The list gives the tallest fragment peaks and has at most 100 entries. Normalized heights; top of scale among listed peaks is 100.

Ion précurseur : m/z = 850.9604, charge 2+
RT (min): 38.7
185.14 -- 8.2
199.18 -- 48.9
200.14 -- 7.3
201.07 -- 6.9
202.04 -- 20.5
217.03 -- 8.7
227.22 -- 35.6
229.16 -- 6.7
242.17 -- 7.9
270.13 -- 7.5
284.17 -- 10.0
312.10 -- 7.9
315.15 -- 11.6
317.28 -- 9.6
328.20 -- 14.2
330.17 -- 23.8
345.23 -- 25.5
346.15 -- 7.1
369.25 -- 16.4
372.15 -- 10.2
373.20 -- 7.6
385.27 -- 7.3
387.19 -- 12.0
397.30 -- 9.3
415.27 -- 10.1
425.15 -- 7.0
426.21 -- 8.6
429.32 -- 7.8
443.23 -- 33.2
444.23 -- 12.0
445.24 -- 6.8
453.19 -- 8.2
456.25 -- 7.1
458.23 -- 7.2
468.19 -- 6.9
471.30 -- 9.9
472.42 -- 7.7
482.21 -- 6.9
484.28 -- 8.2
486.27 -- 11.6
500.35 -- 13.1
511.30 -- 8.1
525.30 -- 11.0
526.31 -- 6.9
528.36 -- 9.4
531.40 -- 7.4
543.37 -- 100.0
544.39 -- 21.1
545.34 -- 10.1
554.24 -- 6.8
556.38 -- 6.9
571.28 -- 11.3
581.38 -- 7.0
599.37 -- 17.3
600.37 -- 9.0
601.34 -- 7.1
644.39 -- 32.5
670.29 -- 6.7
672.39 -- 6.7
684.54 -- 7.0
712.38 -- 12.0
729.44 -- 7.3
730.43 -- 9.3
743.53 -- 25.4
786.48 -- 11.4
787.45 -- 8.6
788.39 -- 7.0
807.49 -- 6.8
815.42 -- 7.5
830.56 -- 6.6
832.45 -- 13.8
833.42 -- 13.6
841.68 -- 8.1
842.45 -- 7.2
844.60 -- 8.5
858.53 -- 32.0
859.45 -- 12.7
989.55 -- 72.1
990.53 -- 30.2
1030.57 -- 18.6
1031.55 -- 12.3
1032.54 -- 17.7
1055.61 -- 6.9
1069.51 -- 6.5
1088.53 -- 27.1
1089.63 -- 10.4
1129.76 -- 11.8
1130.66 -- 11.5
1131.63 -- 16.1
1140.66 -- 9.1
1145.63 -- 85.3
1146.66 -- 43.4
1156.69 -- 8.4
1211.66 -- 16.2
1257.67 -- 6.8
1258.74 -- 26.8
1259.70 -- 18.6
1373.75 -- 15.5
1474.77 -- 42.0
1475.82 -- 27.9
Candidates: {"IITDLGVMDVTPEGLK": "99%"}
Modifications: none | Molecular formula: C75H129N17O25S
Fragment ions: 199.18 (a2), 227.22 (b2), 242.17 (y2-18), 317.28 (y3), 328.20 (b3), 415.27 (a4), 425.15 (b4-18), 429.32 (y4-17), 443.23 (b4), 444.23 (b4 M+1), 525.30 (y5-18), 528.36 (a5), 543.37 (y5), 544.39 (y5 M+1), 556.38 (b5), 644.39 (y6), 684.54 (a7), 712.38 (b7), 743.53 (y7), 815.42 (a8), 858.53 (y8), 859.45 (y8 M+1), 989.55 (y9), 990.53 (y9 M+1), 1088.53 (y10), 1089.63 (y10 M+1), 1140.66 (b11-18), 1145.63 (y11), 1146.66 (y11 M+1), 1258.74 (y12), 1259.70 (y12 M+1), 1373.75 (y13), 1474.77 (y14), 1475.82 (y14 M+1)

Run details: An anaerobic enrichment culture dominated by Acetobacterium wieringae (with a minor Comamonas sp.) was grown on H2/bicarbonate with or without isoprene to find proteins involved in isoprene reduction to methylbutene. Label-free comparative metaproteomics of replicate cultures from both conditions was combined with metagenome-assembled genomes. Experimental condition: organism: enrichment culture (Acetobacterium wieringae and Comamonas sp.); material: cells; medium: H2/bicarbonate minimal medium; treatment: no isoprene; time: 10 days. Enzymatic digestion was performed using trypsin. The measurements used Orbitrap Fusion Lumos as the mass spectrometer and HCD for fragmentation. The fragment scans are low resolution (about ±0.5 m/z).